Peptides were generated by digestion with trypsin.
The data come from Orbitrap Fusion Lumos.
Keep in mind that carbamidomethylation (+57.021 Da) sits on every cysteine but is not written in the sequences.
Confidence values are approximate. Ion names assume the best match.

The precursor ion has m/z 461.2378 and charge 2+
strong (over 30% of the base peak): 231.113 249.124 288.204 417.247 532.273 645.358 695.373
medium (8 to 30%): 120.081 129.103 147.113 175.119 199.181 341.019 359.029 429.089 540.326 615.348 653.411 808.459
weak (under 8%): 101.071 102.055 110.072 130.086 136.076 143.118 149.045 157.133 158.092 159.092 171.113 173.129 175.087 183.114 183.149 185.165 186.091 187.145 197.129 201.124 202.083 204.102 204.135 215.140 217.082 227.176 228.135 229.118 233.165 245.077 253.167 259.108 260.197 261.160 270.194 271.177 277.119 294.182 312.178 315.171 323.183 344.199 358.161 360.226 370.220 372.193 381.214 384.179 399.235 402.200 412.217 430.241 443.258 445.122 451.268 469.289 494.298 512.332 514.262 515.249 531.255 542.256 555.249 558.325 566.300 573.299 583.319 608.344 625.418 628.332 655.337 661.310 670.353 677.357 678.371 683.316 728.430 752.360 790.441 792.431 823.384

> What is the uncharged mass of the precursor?
Mass (neutral) 920.461 Da, computed as (m/z − 1.00728) × 2.

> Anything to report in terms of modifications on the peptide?
No reportable modification.

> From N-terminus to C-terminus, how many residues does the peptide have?
Its length is 7 residues.

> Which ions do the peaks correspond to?
mz,ion
175.119,y1 +R
288.204,y2 +L
417.247,y3 +E
532.273,y4 +D
645.358,y5 +I
323.183,y5 2+
792.431,y6 +F
277.119,b2 +EF
158.092,y1-NH3
270.194,y2-H2O
271.177,y2-NH3
399.235,y3-H2O
514.262,y4-H2O
515.249,y4-NH3
628.332,y5-NH3
259.108,b2-H2O
372.193,b3-H2O
102.055,a1
249.124,a2
201.124,int(ID-CO)
217.082,int(DE-CO)
229.118,int(ID)
233.165,int(FI-CO)
245.077,int(DE)
261.160,int(FI)
358.161,int(IDE)
120.081,imm(F)

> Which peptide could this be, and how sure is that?
EFIDELR, 99%
Looks chimeric with: LLSNLSFK [z=2] - y1 147.113, b2 227.176, y2 294.182, y3 381.214, y4 494.298, y5 608.344, y6 695.373, y7 808.459